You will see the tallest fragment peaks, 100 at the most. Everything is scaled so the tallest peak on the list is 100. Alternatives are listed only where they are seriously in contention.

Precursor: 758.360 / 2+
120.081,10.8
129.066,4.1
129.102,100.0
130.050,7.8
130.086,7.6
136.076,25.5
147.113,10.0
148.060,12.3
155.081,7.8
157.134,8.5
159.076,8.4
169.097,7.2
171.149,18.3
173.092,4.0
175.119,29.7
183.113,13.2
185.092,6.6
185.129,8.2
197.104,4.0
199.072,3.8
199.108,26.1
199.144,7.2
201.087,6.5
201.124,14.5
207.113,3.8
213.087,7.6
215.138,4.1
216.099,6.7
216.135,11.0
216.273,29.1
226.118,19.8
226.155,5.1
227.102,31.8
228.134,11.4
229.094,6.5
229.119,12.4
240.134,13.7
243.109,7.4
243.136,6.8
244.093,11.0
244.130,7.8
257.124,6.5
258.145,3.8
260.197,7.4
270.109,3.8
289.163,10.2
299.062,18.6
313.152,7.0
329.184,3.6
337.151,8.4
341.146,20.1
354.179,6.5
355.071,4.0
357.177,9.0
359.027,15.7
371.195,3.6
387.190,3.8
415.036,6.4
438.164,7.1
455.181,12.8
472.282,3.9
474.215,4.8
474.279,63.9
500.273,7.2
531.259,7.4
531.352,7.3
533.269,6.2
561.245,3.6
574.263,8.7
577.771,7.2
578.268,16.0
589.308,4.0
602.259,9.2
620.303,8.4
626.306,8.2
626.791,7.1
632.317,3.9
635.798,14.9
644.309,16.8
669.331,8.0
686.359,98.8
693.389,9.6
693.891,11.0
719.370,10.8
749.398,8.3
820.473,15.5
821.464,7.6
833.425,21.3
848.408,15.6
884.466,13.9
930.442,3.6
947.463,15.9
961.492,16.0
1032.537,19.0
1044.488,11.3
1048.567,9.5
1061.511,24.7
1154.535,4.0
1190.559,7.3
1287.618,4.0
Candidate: LDPENNFPDGKNR - high, 99%
PTMs: none
Elemental formula: C64H98N20O23
Explained intensity: 33%
Cleavages seen: 10 of 12
Precursor neutral mass: 1514.705 Da
Assigned peaks: 175.119 [y1 +R], 289.163 [y2 +N], 474.279 [y4 +GK], 589.308 [y5 +D], 686.359 [y6 +P], 833.425 [y7 +F], 947.463 [y8 +N], 1061.511 [y9 +N], 531.259 [y9++], 1190.559 [y10 +E], 1287.618 [y11 +P], 644.309 [y11++], 229.119 [b2 +LD], 669.331 [y6-NH3], 930.442 [y8-NH3], 1044.488 [y9-NH3], 635.798 [y11-NH3++], 201.124 [a2], 270.109 [internal PDG], 341.146 [internal PEN], 602.259 [internal PENNF], 120.081 [immonium F]

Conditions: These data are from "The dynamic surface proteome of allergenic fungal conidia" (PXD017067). Experimental condition: organism: Alternaria alternata; material: resting conidia. Digestion: trypsin. Measurements were performed with Q Exactive as the instrument.